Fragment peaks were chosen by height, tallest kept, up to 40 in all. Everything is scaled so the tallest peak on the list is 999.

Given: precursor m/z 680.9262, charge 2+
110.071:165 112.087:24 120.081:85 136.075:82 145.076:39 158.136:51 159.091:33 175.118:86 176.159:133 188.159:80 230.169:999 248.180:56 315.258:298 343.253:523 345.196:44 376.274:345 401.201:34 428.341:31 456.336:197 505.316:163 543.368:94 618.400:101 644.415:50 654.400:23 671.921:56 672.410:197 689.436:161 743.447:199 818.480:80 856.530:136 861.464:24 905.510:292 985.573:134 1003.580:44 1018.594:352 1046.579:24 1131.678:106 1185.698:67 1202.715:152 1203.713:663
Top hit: (tmt)-IISEALEK(tmt) 0.99
Chemical formula: C56[13C]8H111N11[15N]2O18 | Calculated monoisotopic mass: 1359.8379 Da | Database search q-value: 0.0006 | Observed mass: 1359.838 Da
Fragment matches:
110.071 165 n/a
112.087 24 n/a
120.081 85 n/a
136.075 82 n/a
145.076 39 n/a
158.136 51 n/a
159.091 33 n/a
175.118 86 n/a
176.159 133 n/a
188.159 80 n/a
230.169 999 tag ion
248.180 56 n/a
315.258 298 a(1)
343.253 523 b(1)
345.196 44 n/a
376.274 345 y(1)
401.201 34 internal ISEA
428.341 31 a(2)
456.336 197 b(2)
505.316 163 y(2)
543.368 94 b(3)
618.400 101 y(3)
644.415 50 a(4)
654.400 23 b(4)-H2O
671.921 56 precursor-H2O++
672.410 197 b(4)
689.436 161 y(4)
743.447 199 b(5)
818.480 80 y(5)
856.530 136 b(6)
861.464 24 n/a
905.510 292 y(6)
985.573 134 b(7)
1003.580 44 n/a
1018.594 352 y(7)
1046.579 24 n/a
1131.678 106 n/a
1185.698 67 n/a
1202.715 152 n/a
1203.713 663 n/a

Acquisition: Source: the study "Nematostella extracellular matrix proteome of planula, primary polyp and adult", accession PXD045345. organism=Nematostella vectensis. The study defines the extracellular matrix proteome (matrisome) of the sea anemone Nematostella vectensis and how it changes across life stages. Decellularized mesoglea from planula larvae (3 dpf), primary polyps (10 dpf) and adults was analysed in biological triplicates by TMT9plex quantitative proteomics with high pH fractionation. Sample conditions: material: decellularized mesoglea (extracellular matrix). Protease used: trypsin. Instrument: Q Exactive.